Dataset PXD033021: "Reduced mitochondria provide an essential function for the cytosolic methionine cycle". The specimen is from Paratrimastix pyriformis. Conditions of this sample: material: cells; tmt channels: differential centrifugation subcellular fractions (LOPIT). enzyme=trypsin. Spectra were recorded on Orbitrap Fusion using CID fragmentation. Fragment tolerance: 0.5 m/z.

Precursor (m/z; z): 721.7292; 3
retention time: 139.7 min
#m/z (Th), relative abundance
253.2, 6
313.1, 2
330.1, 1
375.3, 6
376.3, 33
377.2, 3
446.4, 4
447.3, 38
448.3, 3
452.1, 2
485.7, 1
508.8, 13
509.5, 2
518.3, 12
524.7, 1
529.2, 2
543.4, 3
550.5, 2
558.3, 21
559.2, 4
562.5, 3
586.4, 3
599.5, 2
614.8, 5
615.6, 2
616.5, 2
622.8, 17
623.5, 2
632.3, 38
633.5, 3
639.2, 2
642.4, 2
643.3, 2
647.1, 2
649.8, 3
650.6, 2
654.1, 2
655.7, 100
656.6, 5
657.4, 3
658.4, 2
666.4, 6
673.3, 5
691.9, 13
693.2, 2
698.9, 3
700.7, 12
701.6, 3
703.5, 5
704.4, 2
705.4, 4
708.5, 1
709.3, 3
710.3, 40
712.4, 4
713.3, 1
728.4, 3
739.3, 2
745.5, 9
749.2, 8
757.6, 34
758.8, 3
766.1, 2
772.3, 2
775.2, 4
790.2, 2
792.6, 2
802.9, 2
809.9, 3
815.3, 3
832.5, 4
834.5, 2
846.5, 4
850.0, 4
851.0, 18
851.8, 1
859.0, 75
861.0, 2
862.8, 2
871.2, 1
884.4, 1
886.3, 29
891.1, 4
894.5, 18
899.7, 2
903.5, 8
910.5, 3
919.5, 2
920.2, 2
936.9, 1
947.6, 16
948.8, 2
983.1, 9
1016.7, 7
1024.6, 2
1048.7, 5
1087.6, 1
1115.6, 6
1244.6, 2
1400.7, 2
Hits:
#1 [TMT6plex]-M[Oxidation]SPDVAGLVESSINAAK[TMT6plex], probability 99%
Modified residues: a TMT 6/10/11-plex tag on the N-terminus, oxidation on M1 and a TMT 6/10/11-plex tag on K17; Formula: C87[13C]8H161N21[15N]2O31S; Theoretical neutral mass: 2162.1659 Da; Organism: Paratrimastix pyriformis; Order not shown by the fragments: M1-S2, P3-A6
Marked peaks: y1 = 376.3, y2 = 447.3, y3 = 518.3, y4 = 632.3, y5 = 745.5, y6 = 832.5, y7 = 919.5, y8 = 1048.7, y15++ = 851.0, b6 = 846.5, b7 = 903.5, b8 = 1016.7, b8++ = 508.8, b9 = 1115.6, b9++ = 558.3, b10 = 1244.6, b10++ = 622.8, b11++ = 666.4, b12++ = 710.3, b15++ = 859.0, b3-H2O = 543.4, b13-H2O++ = 757.6, y2 isotope = 448.3, y4 isotope = 633.5